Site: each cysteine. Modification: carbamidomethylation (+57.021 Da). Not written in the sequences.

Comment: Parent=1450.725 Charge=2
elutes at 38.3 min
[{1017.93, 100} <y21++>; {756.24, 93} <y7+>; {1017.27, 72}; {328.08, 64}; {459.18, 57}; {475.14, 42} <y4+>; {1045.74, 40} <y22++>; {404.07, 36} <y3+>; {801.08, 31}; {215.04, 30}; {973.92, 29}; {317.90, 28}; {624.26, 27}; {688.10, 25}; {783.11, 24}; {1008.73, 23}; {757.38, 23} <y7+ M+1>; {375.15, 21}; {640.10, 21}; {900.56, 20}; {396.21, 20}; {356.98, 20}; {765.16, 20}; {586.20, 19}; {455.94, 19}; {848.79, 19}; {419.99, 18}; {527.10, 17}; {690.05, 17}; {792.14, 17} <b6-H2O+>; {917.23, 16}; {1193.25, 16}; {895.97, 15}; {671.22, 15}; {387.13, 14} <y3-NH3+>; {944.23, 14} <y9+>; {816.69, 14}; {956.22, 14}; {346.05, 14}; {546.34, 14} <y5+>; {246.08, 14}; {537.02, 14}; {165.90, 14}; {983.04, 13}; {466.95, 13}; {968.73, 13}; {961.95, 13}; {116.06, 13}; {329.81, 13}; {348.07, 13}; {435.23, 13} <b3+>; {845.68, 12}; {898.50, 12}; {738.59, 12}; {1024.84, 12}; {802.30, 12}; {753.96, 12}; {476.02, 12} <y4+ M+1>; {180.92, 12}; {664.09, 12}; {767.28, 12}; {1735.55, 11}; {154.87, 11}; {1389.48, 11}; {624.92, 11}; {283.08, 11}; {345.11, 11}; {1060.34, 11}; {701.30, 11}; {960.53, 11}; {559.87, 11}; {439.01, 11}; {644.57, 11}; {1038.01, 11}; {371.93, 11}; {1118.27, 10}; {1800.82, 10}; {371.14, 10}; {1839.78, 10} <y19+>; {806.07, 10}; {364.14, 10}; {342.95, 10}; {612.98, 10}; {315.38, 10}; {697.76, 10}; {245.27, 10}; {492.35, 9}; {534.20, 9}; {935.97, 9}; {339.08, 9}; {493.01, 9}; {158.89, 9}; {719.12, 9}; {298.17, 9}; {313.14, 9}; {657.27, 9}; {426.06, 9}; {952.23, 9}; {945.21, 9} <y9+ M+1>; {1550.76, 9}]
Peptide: WFTDFLGPPSGQPAGGLIDGMPLAATQR (prob. 0.90)
PTMs: none
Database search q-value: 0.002
Protein's organism: Drosophila melanogaster
Precursor neutral mass: 2899.435 Da
Order not fixed by the main ion series: W1-T3, D4-L6, S10-D19, G20-M21, P22-L23, T26-R28

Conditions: Species in the dataset: Drosophila melanogaster and Homo sapiens. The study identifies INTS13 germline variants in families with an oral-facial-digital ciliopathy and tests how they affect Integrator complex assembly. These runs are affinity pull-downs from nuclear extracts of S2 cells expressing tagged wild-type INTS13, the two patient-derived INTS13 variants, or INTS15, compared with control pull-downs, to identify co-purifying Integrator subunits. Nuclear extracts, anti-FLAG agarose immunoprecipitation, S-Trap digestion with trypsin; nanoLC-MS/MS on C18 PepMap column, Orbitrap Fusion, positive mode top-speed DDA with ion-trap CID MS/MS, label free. Conditions of this sample: strain: S2. The protease here was trypsin. Instrument = Orbitrap Fusion. Low-resolution MS/MS; allow 0.5 m/z on fragment masses.